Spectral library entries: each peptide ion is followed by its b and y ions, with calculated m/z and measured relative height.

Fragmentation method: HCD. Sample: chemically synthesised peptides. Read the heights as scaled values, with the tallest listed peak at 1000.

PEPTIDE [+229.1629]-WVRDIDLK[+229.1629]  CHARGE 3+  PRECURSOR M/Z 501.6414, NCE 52
336.213 ... 150 <b3 2+>
376.276 ... 680 <y1>
393.727 ... 370 <b4 2+>
416.250 ... 1000 <b1>
450.269 ... 40 <b5 2+>
489.360 ... 410 <y2>
507.782 ... 100 <b6 2+>
515.318 ... 340 <b2>
604.387 ... 140 <y3>
671.419 ... 20 <b3>
717.471 ... 20 <y4>
786.446 ... 50 <b4>
832.498 ... 20 <y5>
1014.557 ... 20 <b6>

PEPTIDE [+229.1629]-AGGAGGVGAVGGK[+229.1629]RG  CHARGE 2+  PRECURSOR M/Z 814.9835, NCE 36
301.207 ... 1000 <b1>
358.229 ... 300 <b2>
415.250 ... 270 <b3>
486.287 ... 420 <b4>
572.343 ... 220 <y11 2+>
600.330 ... 280 <b6>
699.399 ... 470 <b7>
703.441 ... 350 <y5>
777.467 ... 780 <b14 2+>
926.526 ... 290 <b10>
930.568 ... 350 <y8>
1086.658 ... 180 <y10>
1143.680 ... 430 <y11>
1271.738 ... 200 <y13>
1328.760 ... 710 <y14>

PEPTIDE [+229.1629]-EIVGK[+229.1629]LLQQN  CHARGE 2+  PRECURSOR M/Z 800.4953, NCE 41
133.061 ... 90 <y1>
261.119 ... 30 <y2>
359.213 ... 1000 <b1>
472.297 ... 720 <b2>
493.326 ... 590 <b5 2+>
549.868 ... 530 <b6 2+>
571.365 ... 510 <b3>
606.410 ... 410 <b7 2+>
628.387 ... 180 <b4>
670.439 ... 370 <b8 2+>
734.469 ... 110 <b9 2+>
972.604 ... 30 <y6>
985.645 ... 210 <b5>
1029.625 ... 160 <y7>
1098.729 ... 90 <b6>
1128.694 ... 100 <y8>
1241.778 ... 60 <y9>

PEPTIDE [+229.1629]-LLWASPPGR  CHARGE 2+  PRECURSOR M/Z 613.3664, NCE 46
175.119 ... 330 <y1>
232.140 ... 20 <y2>
329.193 ... 90 <y3>
343.254 ... 1000 <b1>
426.246 ... 260 <y4>
456.338 ... 570 <b2>
513.278 ... 90 <y5>
584.315 ... 90 <y6>
642.418 ... 780 <b3>
713.455 ... 160 <b4>
770.394 ... 80 <y7>
800.487 ... 60 <b5>
883.478 ... 60 <y8>

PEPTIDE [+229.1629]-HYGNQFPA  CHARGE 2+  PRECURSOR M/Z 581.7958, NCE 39
187.108 ... 1000 <y2>
334.176 ... 50 <y3>
351.182 ... 480 <b4 2+>
367.229 ... 410 <b1>
415.211 ... 430 <b5 2+>
488.746 ... 20 <b6 2+>
530.292 ... 150 <b2>
587.314 ... 130 <b3>
701.357 ... 400 <b4>
829.415 ... 350 <b5>
976.484 ... 60 <b6>

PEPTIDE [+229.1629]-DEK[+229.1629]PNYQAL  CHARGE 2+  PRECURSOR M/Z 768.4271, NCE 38
132.102 ... 60 <y1>
203.139 ... 30 <y2>
331.198 ... 20 <y3>
345.197 ... 290 <b1>
464.779 ... 40 <b4 2+>
474.240 ... 210 <b2>
521.800 ... 510 <b5 2+>
603.332 ... 530 <b6 2+>
667.361 ... 1000 <b7 2+>
702.880 ... 260 <b8 2+>
705.357 ... 80 <y6>
831.498 ... 100 <b3>
1042.593 ... 60 <b5>
1062.615 ... 40 <y7>
1191.657 ... 40 <y8>
1205.657 ... 40 <b6>